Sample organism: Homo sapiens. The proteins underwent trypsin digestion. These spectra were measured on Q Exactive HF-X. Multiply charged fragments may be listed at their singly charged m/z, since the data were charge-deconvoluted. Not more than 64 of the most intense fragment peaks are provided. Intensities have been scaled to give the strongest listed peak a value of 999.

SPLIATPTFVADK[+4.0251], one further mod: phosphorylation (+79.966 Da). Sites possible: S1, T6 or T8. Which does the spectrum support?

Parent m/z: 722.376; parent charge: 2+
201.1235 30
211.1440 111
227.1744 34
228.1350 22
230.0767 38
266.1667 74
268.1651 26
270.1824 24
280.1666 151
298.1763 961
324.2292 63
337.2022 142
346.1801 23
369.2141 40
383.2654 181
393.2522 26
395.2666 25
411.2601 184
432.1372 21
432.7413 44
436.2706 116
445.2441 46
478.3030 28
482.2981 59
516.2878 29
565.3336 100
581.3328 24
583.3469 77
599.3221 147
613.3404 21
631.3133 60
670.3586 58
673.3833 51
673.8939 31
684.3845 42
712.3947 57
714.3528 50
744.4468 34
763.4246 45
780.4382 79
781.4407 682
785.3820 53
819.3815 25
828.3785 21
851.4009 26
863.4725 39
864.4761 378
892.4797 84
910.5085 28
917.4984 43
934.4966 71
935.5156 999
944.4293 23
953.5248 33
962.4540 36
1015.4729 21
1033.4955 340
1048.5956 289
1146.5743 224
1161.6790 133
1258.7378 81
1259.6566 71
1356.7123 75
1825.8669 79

Result: site T6, SPLIAT[+79.9663]PTFVADK[+4.0251]. The signal assigned to y6 at 684.3845 and y7 at 781.4407 is compatible with T6 and not with T8. b3 at 298.1763, y9 at 1033.4955 and y10 at 1146.5743: consistent with T6, not with S1.

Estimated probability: 99%
Marked peaks:
int PL	211.1440
int LI	227.1744
y2	266.1667
a3	270.1824
b3-H2O	280.1666
b3	298.1763
int PLI	324.2292
y3	337.2022
a4	383.2654
b4-H2O	393.2522
int PLIA	395.2666
b4	411.2601
y8-H3PO4(2+)	432.7413
y4	436.2706
int PTFV	445.2441
b5	482.2981
b6-H3PO4	565.3336
int PTFVAD	631.3133
precursor-H3PO4(2+)	673.3833
y6	684.3845
y7	781.4407
y8-H3PO4	864.4761
b9-H3PO4	910.5085
y9-H3PO4	935.5156
y8	962.4540
y9-H2O	1015.4729
y9	1033.4955
y10-H3PO4	1048.5956
y10	1146.5743
y11-H3PO4	1161.6790
y12-H3PO4	1258.7378
y11	1259.6566
y12	1356.7123